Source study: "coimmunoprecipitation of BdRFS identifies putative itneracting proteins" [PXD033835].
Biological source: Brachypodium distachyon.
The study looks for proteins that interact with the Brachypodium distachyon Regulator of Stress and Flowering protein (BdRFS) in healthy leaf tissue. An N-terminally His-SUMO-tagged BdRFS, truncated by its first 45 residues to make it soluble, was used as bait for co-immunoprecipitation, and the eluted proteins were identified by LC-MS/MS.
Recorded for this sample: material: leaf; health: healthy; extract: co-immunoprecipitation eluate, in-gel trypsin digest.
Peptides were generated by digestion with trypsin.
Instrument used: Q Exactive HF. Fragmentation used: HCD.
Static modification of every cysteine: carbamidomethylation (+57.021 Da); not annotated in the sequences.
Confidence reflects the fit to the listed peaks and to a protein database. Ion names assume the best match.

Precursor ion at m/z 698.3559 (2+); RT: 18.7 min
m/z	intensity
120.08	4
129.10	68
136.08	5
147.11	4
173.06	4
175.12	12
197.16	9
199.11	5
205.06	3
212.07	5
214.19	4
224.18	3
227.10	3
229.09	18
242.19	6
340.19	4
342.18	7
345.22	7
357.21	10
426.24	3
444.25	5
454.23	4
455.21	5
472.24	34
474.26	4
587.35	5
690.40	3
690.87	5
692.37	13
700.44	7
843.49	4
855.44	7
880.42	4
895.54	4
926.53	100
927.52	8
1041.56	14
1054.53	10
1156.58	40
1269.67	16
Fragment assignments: 120.08 [imm(F)] | 136.08 [imm(Y)] | 175.12 [y1] | 212.07 [b2-NH3] | 229.09 [b2] | 342.18 [b3] | 692.37 [y6] | 855.44 [y7] | 1054.53 [y9]
Ranked matches:
* NNIQAYPSVSFR | 90%
Calculated monoisotopic mass: 1394.6943 Da; Error: +2.1 ppm; Explained intensity: 17%; Backbone bonds with an ion: 5 of 11; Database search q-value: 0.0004; Organism: Brachypodium distachyon; Neutral mass: 1394.697 Da